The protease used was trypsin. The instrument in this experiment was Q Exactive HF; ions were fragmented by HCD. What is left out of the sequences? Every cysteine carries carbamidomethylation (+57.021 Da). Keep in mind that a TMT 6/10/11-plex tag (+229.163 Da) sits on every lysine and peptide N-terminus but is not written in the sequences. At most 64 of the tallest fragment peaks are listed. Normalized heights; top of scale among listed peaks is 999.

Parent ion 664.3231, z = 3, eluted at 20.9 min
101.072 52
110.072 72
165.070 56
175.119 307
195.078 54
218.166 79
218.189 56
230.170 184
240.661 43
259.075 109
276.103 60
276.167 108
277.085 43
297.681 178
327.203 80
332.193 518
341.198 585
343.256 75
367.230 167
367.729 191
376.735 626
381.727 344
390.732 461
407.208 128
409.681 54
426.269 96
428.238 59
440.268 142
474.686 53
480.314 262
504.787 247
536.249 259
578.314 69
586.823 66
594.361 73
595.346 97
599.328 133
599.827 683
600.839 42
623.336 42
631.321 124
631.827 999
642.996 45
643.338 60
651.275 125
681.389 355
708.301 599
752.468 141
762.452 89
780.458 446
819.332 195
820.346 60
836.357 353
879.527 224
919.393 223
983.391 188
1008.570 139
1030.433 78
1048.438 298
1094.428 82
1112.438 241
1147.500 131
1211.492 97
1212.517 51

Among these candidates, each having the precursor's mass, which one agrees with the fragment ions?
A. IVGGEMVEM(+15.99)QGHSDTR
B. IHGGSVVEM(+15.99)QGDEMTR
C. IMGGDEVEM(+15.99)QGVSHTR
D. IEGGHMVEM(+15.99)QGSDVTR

The answer is B.

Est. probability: 0.99
Peaks accounted for: 101.072 = immonium Q | 110.072 = immonium H | 175.119 = y1 | 230.170 = cleaved tag | 240.661 = b2++ | 259.075 = int EM(+15.99)-H2O | 276.103 = int M(+15.99)Q | 276.167 = y2 | 277.085 = int EM(+15.99) | 297.681 = b4++ | 332.193 = b5-H2O++ | 341.198 = b5++ | 343.256 = b1 | 381.727 = b6-H2O++ | 390.732 = b6++ | 407.208 = y3 | 409.681 = y7-H2O++ | 440.268 = b7++ | 480.314 = b2 | 504.787 = b8++ | 536.249 = y4 | 594.361 = b4 | 651.275 = y5 | 681.389 = b5 | 708.301 = y6 | 752.468 = a6 | 762.452 = b6-H2O | 780.458 = b6 | 819.332 = y7-NH3 | 836.357 = y7 | 879.527 = b7 | 919.393 = y8-CH4SO | 983.391 = y8 | 1008.570 = b8 | 1048.438 = y9-CH4SO | 1094.428 = y9-H2O | 1112.438 = y9 | 1147.500 = y10-CH4SO